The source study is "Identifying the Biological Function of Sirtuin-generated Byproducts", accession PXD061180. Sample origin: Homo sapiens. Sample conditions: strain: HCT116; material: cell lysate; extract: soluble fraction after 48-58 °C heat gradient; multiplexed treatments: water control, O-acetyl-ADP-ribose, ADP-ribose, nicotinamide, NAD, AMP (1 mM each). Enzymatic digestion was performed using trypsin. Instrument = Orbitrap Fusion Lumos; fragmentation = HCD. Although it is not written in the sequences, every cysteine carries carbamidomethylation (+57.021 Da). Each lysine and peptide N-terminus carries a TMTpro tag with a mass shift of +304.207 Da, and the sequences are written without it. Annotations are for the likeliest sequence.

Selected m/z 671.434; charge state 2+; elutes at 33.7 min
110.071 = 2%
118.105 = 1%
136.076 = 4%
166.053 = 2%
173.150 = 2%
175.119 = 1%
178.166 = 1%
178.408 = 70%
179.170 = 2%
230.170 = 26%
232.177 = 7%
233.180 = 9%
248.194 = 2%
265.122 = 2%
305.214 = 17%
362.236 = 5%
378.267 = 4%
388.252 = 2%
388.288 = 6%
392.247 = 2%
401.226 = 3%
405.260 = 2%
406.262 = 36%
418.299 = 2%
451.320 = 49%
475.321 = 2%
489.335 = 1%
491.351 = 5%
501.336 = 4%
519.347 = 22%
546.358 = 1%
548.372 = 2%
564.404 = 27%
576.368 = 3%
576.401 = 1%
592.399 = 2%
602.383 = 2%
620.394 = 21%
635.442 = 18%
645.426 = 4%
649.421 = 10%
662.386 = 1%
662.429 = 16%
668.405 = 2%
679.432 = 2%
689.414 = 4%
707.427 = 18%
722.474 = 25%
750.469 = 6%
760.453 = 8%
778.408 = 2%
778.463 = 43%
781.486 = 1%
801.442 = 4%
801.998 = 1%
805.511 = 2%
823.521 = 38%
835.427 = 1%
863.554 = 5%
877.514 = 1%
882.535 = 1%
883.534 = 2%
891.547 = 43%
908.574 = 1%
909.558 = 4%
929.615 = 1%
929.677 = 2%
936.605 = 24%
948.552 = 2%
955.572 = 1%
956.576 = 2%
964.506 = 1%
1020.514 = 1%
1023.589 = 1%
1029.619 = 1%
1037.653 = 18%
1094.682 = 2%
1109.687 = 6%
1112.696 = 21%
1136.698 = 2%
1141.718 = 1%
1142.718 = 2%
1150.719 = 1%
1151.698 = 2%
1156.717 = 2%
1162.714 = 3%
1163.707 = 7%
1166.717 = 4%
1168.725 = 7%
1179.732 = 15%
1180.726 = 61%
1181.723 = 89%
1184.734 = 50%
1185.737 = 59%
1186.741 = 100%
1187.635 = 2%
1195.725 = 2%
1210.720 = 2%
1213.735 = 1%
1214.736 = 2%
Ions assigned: tag ion 305.214 | a1 378.267 | b1 406.262 | y1 451.320 | a2 491.351 | b2-H2O 501.336 | b2 519.347 | y2 564.404 | a3 592.399 | b3-H2O 602.383 | b3 620.394 | y3 635.442 | precursor-H2O^2 662.429 | a4 679.432 | b4-H2O 689.414 | b4 707.427 | y4 722.474 | a5 750.469 | b5-H2O 760.453 | b5 778.463 | y5-H2O 805.511 | y5 823.521 | a6 863.554 | b6 891.547 | y6 936.605
Possible peptides:
- TITSALK (85%)
- TLTSALK (10%)
These differ only by I and L, which have the same mass.
Mods: only the fixed ones; Monoisotopic mass: 1340.8524 Da; Share of listed intensity explained: 40%; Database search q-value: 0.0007; Precursor neutral mass: 1340.853 Da; Order taken from the database: none